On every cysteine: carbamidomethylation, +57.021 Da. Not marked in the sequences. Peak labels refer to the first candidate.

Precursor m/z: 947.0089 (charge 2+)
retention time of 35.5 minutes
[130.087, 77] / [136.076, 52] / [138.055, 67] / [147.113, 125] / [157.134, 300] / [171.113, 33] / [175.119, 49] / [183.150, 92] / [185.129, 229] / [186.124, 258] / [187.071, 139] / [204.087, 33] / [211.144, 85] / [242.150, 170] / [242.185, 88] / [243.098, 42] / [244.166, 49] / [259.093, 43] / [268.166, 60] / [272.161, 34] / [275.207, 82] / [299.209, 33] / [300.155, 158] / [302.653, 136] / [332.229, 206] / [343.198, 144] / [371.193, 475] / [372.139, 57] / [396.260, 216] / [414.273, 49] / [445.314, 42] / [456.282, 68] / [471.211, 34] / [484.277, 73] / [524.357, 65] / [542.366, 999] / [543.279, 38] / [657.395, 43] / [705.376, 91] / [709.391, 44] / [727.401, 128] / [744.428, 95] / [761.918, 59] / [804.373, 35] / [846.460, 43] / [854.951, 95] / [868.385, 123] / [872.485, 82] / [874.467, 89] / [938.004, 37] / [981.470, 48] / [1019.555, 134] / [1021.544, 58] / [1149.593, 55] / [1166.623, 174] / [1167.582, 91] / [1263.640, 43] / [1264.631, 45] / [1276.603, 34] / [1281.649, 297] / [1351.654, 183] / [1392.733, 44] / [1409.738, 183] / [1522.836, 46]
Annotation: 147.113: y1+ +K, 275.207: y2+ +K, 332.229: y3+ +G, 445.314: y4+ +L, 542.366: y5+ +P, 657.395: y6+ +D, 744.428: y7+ +S, 872.485: y8+ +Q, 1019.555: y9+ +F, 1166.623: y10+ +F, 1281.649: y11+ +D, 1409.738: y12+ +K, 705.376: y12++, 1522.836: y13+ +I, 761.918: y13++, 854.951: y15++ +GE, 185.129: b2+ +AI, 242.150: b3+ +G, 371.193: b4+ +E, 484.277: b5+ +I, 727.401: b7+ +KD, 874.467: b8+ +F, 1021.544: b9+ +F, 1149.593: b10+ +Q, 1351.654: b12+ +SD, 130.087: y1-NH3+, 1263.640: y11-H2O+, 1264.631: y11-NH3+, 709.391: b7-H2O+, 157.134: a2+, 343.198: a4+, 456.282: a5+, 938.004: parent-H2O++, 171.113: internal IG, 183.150: internal PL-CO, 186.124: internal GK, 187.071: internal GE, 211.144: internal PL, 242.185: internal IK, 268.166: internal PLG, 299.209: internal LGK, 300.155: internal IGE, 396.260: internal PLGK
Possible peptides:
* AIGEIKDFFQSDPLGKK - 99%
Modified residues: none; Monoisotopic mass: 1892.0044 Da; Error: -0.6 ppm; Share of listed intensity explained: 84%; Observed mass: 1892.003 Da; Residues the ladder does not order: A1-I2

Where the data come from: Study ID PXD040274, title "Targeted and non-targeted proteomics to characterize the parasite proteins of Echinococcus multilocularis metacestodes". Organism(s): Echinococcus multilocularis. Recorded for this sample: material: metacestode vesicle tissue; method: nanoLC C18, Q Exactive, data-dependent label-free. The proteins underwent trypsin digestion. Fragmentation = HCD.